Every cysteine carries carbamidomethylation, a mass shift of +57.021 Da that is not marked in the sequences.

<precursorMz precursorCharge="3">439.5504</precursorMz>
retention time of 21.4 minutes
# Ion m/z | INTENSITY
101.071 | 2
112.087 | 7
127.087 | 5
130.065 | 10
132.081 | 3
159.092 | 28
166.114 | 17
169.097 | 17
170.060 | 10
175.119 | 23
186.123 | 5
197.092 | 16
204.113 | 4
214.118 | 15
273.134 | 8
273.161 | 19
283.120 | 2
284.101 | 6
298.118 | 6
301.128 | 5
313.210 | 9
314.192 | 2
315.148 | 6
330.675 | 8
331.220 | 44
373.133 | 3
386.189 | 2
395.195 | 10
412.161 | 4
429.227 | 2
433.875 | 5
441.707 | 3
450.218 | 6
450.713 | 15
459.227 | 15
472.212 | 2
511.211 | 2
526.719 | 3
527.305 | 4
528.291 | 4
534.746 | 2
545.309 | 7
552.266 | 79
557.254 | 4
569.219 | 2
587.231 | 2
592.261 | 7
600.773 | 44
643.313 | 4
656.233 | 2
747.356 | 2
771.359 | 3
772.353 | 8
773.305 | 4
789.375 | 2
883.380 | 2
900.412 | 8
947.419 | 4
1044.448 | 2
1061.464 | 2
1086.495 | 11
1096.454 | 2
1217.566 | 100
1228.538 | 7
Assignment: VNWQEDVDRR - near certain, 99%
Explained intensity: 79%; Bonds covered: 8 of 9; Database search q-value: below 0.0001; Organism: Sordaria macrospora
Peaks accounted for: 101.071 imm Q; 112.087 imm R-NH3; 159.092 imm W; 166.114 y2^2; 175.119 y1; 186.123 a2; 197.092 b2-NH3; 214.118 b2; 273.134 internal NW-CO; 273.161 y4^2; 301.128 internal NW; 313.210 y2-H2O; 314.192 y2-NH3; 330.675 y5^2; 331.220 y2; 373.133 internal QED; 386.189 y6-H2O^2; 395.195 y6^2; 433.875 p-NH3^3; 450.218 y7-H2O^2; 450.713 y7-NH3^2; 459.227 y7^2; 527.305 y4-H2O; 528.291 y4-NH3; 552.266 y8^2; 600.773 y9-NH3^2; 643.313 y5-NH3; 772.353 y6-NH3; 900.412 y7-NH3; 1086.495 y8-NH3; 1217.566 y9

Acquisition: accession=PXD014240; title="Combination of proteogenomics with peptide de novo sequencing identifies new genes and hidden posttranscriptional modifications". Taxon: Sordaria macrospora. The proteins underwent trypsin digestion.